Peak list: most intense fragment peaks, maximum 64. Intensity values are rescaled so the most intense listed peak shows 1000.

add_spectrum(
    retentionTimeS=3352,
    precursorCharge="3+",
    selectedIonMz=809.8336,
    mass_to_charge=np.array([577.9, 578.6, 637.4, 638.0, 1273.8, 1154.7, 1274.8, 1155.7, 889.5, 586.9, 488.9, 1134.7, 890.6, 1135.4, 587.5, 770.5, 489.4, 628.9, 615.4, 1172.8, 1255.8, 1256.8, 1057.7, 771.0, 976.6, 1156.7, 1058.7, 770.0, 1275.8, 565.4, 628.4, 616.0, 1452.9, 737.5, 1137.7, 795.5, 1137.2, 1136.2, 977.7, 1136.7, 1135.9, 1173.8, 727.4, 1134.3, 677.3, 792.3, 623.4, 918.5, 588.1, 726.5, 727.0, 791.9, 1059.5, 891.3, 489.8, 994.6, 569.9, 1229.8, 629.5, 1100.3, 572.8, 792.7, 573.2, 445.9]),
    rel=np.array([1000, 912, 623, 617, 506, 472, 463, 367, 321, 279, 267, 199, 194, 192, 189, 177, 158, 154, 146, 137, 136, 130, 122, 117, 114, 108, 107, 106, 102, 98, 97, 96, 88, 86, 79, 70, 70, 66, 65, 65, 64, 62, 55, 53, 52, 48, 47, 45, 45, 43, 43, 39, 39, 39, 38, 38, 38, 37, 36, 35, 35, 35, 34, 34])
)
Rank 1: (+304.21)-K(+304.21)APAPVTPPAPVQNK(+304.21) [0.99]
Calculated mass: 2426.4831 Da | Precursor error: -1.7 ppm | Share of listed intensity explained: 55% | Backbone bonds with an ion: 7 of 14 | From protein: DNA excision repair protein ERCC-6 (ERCC6, Q03468) | Residues the ladder does not order: A2-A4, P5-V6, P9-A10, P11-Q13, N14-K15
Matched peaks:
488.9 → b4++
565.4 → y2
577.9 → y8++
586.9 → b6++
628.4 → y9++ or b7-H2O++
637.4 → b7++
726.5 → y11++
737.5 → b1
770.5 → b10++
889.5 → y5
890.6 → y5 isotope
976.6 → b4
977.7 → b4 isotope
1057.7 → y7
1137.7 → y8-NH3
1154.7 → y8
1155.7 → y8 isotope
1172.8 → b6
1173.8 → b6 isotope
1255.8 → y9 or b7-H2O
1273.8 → b7
1274.8 → b7 isotope

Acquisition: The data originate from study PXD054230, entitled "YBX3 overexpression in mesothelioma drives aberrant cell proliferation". The specimen is from Homo sapiens. OOPS (AGPC phase partition) interfaces and inputs solubilised in RapiGest, reduced, alkylated, trypsin digested, TMTpro labelled, high-pH reverse-phase fractionated; nano-LC C18 on Orbitrap Eclipse, DDA with TMT MS2/MS3. Sample details: material: cultured cells; mixed conditions: mesothelioma patient-derived cell lines 7T, 8T, 13T and healthy primary control cells. Protease for the digest: trypsin. These are CID spectra. MS2 resolution: low (0.5 m/z tolerance).